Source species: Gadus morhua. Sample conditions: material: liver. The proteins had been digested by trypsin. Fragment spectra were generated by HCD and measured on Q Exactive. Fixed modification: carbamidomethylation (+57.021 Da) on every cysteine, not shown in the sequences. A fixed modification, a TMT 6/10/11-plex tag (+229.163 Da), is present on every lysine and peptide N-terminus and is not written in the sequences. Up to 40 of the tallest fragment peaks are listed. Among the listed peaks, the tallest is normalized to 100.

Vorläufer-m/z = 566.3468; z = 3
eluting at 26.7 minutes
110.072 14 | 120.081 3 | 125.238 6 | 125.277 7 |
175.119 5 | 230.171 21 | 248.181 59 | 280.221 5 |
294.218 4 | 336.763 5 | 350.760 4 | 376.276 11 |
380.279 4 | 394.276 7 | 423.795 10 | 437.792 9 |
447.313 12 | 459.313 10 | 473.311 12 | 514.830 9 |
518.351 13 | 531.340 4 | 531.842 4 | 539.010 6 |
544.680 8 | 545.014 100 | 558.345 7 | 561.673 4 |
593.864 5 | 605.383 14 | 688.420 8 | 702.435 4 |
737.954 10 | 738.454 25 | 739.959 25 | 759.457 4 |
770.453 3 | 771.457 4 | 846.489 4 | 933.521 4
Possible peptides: {"KLSSAM(ox)SAAK": "99%"}
Modified residues: oxidation on M6 | Elemental formula: C65[13C]12H136N15[15N]3O21S | Precursor mass error: +1.4 ppm | Bonds covered: 9 of 9 | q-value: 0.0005 | From protein: Malate dehydrogenase (MDH1, A0A8C5C5H9) | Protein's organism: Gadus morhua | Neutral mass: 1696.019 Da | Residues whose order the peaks leave open: none
Matched peaks:
| m/z | ion |
|---|---|
| 230.171 | whole tag |
| 294.218 | b1(2+) |
| 350.760 | b2(2+) |
| 376.276 | y1 |
| 394.276 | b3(2+) |
| 437.792 | b4(2+) |
| 447.313 | y2 |
| 473.311 | b5(2+) |
| 518.351 | y3 |
| 545.014 | prec-CH4SO(3+) |
| 605.383 | y4 |
| 688.420 | y5-CH4SO |
| 759.457 | y6-CH4SO |
| 846.489 | y7-CH4SO |
| 933.521 | y8-CH4SO |